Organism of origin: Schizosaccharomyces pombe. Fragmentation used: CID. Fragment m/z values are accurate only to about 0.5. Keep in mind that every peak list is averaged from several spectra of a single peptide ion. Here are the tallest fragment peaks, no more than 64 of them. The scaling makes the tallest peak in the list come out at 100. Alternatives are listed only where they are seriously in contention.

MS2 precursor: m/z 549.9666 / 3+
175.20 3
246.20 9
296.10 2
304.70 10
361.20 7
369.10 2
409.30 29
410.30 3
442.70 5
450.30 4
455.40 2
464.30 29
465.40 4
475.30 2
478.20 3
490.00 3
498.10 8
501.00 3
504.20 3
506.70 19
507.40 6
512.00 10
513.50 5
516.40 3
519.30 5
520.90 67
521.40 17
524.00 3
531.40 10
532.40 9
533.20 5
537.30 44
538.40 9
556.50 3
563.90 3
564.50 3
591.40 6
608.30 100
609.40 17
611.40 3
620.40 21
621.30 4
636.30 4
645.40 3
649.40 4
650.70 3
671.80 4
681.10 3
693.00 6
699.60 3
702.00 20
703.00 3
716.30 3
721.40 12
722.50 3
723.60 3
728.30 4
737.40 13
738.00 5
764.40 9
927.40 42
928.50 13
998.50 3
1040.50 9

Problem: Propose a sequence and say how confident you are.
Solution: LHITALDYIAQYAR
Probability: 99%

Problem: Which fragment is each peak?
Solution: 175.20 y1 | 246.20 y2 | 304.70 y5++ | 361.20 y6++ | 409.30 y3 | 410.30 y3 isotope | 442.70 y7++ | 464.30 b8++ | 512.00 b9-H2O++ | 520.90 b9++ | 537.30 y4 | 538.40 y4 isotope | 608.30 y5 | 609.40 y5 isotope | 620.40 b11++ | 649.40 b6 | 699.60 y12++ | 702.00 b12++ | 721.40 y6 | 722.50 y6 isotope | 737.40 b13++ | 764.40 b7 | 927.40 b8 | 928.50 b8 isotope | 1040.50 b9

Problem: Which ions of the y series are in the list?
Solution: y1, y2, y3, y4, y5, y6, y7 and y12.